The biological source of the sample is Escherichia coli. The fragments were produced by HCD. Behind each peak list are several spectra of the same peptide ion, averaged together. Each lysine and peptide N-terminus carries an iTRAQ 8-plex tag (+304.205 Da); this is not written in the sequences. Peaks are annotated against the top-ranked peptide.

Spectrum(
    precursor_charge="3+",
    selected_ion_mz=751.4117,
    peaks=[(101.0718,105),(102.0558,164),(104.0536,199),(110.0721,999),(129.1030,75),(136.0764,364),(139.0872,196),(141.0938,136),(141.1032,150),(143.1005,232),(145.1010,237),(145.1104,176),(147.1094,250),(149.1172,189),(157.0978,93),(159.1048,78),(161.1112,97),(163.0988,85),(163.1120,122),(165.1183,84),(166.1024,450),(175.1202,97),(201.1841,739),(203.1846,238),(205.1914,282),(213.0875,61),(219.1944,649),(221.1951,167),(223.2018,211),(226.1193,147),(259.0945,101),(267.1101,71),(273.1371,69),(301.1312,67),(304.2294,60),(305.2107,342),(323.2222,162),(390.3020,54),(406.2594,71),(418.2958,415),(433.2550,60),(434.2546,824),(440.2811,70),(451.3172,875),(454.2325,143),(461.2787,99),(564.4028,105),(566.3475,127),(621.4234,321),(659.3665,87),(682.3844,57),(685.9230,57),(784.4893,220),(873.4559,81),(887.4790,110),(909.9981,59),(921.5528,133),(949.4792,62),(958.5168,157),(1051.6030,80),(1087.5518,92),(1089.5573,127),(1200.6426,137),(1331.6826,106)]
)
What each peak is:
y1	451.3172
y2	564.4028
y3	621.4234
y4	784.4893
y5	921.5528
y5²⁺	461.2787
y13²⁺	909.9981
b1	434.2546
b3	659.3665
b5	887.4790
b6	958.5168
b7	1089.5573
b9	1331.6826
a1	406.2594
PQLD internal	454.2325
Q immonium	101.0718
E immonium	102.0558
M immonium	104.0536
H immonium	110.0721
Y immonium	136.0764
tag ion	305.2107
Peptide candidates:
1. EPQLDAMLEHYGIK (0.99)
PTMs: only the fixed ones; Monoisotopic mass: 2251.2132 Da; Intensity explained: 44%; Species: Escherichia coli; Order taken from the database: P2-Q3, L4-D5, L8-E9